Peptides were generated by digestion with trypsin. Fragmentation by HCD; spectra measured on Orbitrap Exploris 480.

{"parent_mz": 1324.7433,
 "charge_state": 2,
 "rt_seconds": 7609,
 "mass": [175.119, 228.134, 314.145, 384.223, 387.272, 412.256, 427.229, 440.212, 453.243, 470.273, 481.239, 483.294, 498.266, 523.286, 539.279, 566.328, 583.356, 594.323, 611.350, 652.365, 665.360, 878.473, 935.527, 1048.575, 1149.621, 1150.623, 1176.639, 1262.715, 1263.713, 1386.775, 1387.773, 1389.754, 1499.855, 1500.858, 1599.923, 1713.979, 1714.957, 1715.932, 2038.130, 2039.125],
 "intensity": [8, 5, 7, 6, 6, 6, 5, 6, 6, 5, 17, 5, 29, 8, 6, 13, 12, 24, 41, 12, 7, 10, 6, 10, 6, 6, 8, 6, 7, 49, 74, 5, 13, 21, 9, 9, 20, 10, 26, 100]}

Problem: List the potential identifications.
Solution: LAAQNIPNIDVLPIQGINVYDIVR
Est. probability: 99%

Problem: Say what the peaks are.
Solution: [(175.119, "y1"), (228.134, "int. NI"), (314.145, "int. AQN"), (384.223, "b4"), (387.272, "y3"), (412.256, "int. IQGI"), (427.229, "int. AQNI"), (440.212, "int. PNID"), (453.243, "int. QNIP"), (470.273, "a5"), (481.239, "b5-17"), (498.266, "b5"), (539.279, "int. PNIDV"), (583.356, "a6"), (594.323, "b6-17"), (611.350, "b6"), (652.365, "int. PNIDVL"), (665.360, "y5"), (878.473, "y7"), (935.527, "b9"), (1048.575, "y9"), (1149.621, "b11"), (1150.623, "b11 13C"), (1176.639, "y10"), (1262.715, "b12"), (1263.713, "b12 13C"), (1386.775, "y12"), (1387.773, "y12 13C"), (1499.855, "y13"), (1500.858, "y13 13C"), (2038.130, "y18")]

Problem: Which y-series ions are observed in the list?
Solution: y1, y3, y5, y7, y9, y10, y12, y13 and y18.

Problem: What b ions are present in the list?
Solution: b4, b5, b6, b9, b11 and b12.

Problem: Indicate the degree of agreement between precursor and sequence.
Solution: The theoretical m/z is 1324.7421, which gives an error of +0.9 ppm.